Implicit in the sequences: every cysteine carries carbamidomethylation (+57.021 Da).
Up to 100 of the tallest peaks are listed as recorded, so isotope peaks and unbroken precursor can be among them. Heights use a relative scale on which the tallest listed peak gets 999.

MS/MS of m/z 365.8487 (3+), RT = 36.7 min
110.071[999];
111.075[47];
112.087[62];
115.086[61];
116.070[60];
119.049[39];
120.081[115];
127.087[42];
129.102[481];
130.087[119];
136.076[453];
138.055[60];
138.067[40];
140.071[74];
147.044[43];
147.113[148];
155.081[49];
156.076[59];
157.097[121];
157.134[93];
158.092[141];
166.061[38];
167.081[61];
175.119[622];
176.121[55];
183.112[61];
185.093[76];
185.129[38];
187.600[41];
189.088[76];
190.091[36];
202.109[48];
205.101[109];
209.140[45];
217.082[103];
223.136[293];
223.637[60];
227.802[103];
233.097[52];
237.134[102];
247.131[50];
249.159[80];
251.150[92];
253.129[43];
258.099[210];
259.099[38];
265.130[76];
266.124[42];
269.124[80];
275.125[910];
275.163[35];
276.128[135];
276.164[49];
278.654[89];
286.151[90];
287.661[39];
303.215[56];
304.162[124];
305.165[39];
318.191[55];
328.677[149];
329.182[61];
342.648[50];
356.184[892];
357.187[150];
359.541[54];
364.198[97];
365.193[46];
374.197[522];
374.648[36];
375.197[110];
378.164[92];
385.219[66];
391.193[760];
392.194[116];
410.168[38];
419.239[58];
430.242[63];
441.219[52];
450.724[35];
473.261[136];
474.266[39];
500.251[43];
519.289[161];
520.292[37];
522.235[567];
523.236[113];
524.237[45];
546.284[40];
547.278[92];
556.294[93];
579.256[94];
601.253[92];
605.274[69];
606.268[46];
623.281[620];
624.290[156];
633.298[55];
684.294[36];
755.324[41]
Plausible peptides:
* HHVVTMSER [very strong, 99%]
Modifications: none | Elemental formula: C45H74N16O14S | Bonds covered: 7 of 8 | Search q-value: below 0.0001 | Protein's organism: Mus musculus | Neutral mass: 1094.524 Da | Order not fixed by the main ion series: none
Annotation: 110.071 -> Imm-H, 111.075 -> Imm-H isotope, 112.087 -> Imm-R-NH3, 138.067 -> b2++, 158.092 -> y1-NH3, 175.119 -> y1, 176.121 -> y1 isotope, 187.600 -> b3++, 189.088 -> int(SE-CO), 205.101 -> int(TM-CO), 217.082 -> int(SE), 233.097 -> int(TM), 237.134 -> b4++, 247.131 -> a2, 275.125 -> b2, 276.128 -> b2 isotope, 278.654 -> b5-H2O++, 286.151 -> y2-H2O, 287.661 -> b5++, 304.162 -> y2, 305.165 -> y2 isotope, 356.184 -> b3-H2O, 357.187 -> b3-H2O isotope, 374.197 -> b3, 375.197 -> b3 isotope, 391.193 -> y3, 392.194 -> y3 isotope, 473.261 -> b4, 474.266 -> b4 isotope, 522.235 -> y4, 523.236 -> y4 isotope, 524.237 -> y4 2nd isotope, 556.294 -> b5-H2O, 605.274 -> y5-H2O, 623.281 -> y5

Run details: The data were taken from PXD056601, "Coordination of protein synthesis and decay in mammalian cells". The sample was sourced from Mus musculus. The protease used was trypsin. Instrument and fragmentation method: Orbitrap Exploris 480, HCD.